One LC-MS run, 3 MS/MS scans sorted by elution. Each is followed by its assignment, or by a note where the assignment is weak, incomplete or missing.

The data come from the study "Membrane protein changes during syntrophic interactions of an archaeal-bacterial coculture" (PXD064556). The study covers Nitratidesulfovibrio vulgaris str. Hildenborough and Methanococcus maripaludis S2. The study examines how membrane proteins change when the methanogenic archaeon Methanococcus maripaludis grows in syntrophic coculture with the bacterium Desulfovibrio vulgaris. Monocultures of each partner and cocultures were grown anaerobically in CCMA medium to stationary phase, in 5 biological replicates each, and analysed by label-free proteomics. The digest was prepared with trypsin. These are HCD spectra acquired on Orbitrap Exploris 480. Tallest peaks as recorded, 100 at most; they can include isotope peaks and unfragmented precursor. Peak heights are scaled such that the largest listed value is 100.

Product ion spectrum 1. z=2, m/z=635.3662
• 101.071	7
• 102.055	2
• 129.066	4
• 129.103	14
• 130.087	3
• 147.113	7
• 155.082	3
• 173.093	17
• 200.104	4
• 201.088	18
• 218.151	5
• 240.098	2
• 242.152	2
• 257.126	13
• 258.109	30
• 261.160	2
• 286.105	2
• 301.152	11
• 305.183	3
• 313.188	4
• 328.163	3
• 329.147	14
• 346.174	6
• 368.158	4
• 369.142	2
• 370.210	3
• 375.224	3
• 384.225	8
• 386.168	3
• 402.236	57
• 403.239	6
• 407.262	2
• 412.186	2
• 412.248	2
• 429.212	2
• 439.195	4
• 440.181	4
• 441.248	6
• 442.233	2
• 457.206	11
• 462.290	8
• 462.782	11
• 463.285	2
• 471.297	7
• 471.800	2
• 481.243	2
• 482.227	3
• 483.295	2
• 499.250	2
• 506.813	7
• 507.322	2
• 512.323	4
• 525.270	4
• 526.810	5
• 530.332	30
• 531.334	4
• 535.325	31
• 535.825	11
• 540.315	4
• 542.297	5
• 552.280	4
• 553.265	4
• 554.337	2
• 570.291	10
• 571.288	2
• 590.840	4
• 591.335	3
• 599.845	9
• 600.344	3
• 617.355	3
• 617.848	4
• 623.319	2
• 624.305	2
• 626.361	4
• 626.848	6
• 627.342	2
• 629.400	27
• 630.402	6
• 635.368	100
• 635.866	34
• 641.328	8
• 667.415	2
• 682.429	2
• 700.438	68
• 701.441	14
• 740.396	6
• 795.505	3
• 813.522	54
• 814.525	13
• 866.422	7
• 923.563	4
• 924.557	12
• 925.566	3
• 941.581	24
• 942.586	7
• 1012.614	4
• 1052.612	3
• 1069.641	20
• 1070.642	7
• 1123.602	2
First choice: AKEPGSK[+42.0106]KPTGK
Probability: 0.75
Competing matches: nothing close
Fragment ions:
y1	147.113
y3	305.183
y4	402.236
y5	530.332
y6	700.438
y11^2+	599.845
b6	570.291
b7	740.396
y1-18	129.103
y1-17	130.087
y4-18	384.225
y5-18	512.323
y6-18	682.429
y11-18^2+	590.840
b6-18	552.280
b6-17	553.265
a6	542.297
parent-18^2+	626.361
parent-17^2+	626.848
parent^2+	635.368
int SK[+42.0106]KP	483.295
int PGSK[+42.0106]K	540.315
imm E	102.055
y4 isotope	403.239
y5 isotope	531.334
y11^2+ isotope	600.344
parent^2+ isotope	635.866
y6 isotope	701.441

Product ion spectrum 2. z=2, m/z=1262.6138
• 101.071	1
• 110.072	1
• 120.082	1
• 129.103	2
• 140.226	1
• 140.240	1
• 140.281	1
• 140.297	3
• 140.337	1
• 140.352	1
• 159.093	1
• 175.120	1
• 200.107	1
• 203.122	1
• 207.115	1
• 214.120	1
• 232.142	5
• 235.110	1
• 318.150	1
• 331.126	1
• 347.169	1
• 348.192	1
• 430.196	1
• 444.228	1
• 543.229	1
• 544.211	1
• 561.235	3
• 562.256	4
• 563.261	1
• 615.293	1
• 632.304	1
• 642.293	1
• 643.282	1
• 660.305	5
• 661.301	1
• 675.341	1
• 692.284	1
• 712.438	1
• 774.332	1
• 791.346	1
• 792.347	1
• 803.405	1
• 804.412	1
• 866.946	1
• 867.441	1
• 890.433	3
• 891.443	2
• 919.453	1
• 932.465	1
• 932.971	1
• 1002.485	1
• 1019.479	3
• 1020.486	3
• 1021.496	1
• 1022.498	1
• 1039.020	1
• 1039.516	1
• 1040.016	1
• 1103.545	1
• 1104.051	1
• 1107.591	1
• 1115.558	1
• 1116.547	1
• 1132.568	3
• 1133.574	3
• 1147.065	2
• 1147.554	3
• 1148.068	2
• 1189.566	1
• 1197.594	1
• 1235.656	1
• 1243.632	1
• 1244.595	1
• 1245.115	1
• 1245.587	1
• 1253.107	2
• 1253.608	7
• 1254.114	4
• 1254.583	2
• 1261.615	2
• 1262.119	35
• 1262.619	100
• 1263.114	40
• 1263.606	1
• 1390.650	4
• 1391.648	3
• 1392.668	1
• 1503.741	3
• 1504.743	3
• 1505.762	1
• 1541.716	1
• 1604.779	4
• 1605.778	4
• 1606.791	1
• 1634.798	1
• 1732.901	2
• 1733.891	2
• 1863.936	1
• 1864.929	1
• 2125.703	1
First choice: MVSENVMKTIEEIESQISQDGR at M+1
Probability: 0.90
Competing matches: nothing close
Fragment ions:
y1	175.120
y2	232.142
y3	347.169
y5	562.256
y6	675.341
y7	803.405
y8	890.433
y9	1019.479
y10	1132.568
y12	1390.650
y13	1503.741
y14	1604.779
y15	1732.901
y15^2+	866.946
y16	1863.936
y16^2+	932.465
y18^2+	1039.020
y19^2+	1103.545
y20^2+	1147.065
b3	318.150
b5	561.235
b6	660.305
b7	791.346
b8	919.453
b9	1020.486
b5-18	543.229
b5-17	544.211
b6-18	642.293
b6-17	643.282
b7-17	774.332
b9-18	1002.485
b10-18	1115.558
b10-17	1116.547
b11-18	1244.595
a2	203.122
a8	891.443
parent-18^2+	1253.107
parent-17^2+	1253.608
parent^2+	1262.119
int NV	214.120
int SEN	331.126
int VSEN	430.196
imm Q	101.071
y5 isotope	563.261
b7 isotope	792.347
y7 isotope	804.412
y15^2+ isotope	867.441
y16^2+ isotope	932.971
b9 isotope	1021.496
b9 2nd isotope	1022.498
y18^2+ isotope	1039.516
y18^2+ 2nd isotope	1040.016
y19^2+ isotope	1104.051
y10 isotope	1133.574
b11-18 isotope	1245.587
parent-17^2+ isotope	1254.114
parent^2+ isotope	1262.619
parent^2+ 2nd isotope	1263.114
parent^2+ 3rd isotope	1263.606
y12 isotope	1391.648
y13 isotope	1504.743
y14 isotope	1605.778
y14 2nd isotope	1606.791
y15 isotope	1733.891
y16 isotope	1864.929

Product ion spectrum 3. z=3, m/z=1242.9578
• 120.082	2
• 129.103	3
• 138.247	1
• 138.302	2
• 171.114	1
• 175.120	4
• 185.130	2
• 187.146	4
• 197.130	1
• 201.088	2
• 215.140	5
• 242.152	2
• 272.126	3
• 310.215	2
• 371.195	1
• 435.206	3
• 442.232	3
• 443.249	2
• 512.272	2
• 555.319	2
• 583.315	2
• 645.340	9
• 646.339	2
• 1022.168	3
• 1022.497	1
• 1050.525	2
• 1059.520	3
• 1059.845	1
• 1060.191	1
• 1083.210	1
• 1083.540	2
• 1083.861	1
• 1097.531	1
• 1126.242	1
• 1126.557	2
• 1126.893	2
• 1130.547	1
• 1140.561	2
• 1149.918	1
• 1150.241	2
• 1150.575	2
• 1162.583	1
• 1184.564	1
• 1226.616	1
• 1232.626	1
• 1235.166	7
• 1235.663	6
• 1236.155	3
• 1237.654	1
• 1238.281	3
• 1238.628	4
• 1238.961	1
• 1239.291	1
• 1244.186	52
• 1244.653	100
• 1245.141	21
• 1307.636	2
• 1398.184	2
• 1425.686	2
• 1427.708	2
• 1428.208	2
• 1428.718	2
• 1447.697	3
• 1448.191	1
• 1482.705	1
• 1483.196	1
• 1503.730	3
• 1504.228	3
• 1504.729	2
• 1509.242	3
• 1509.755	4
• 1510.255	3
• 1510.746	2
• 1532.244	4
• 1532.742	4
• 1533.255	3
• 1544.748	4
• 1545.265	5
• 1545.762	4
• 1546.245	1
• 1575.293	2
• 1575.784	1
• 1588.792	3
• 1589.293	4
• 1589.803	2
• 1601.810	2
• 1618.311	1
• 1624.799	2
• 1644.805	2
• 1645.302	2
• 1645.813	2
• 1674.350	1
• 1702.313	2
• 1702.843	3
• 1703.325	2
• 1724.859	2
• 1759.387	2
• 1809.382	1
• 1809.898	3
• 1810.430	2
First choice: no confident match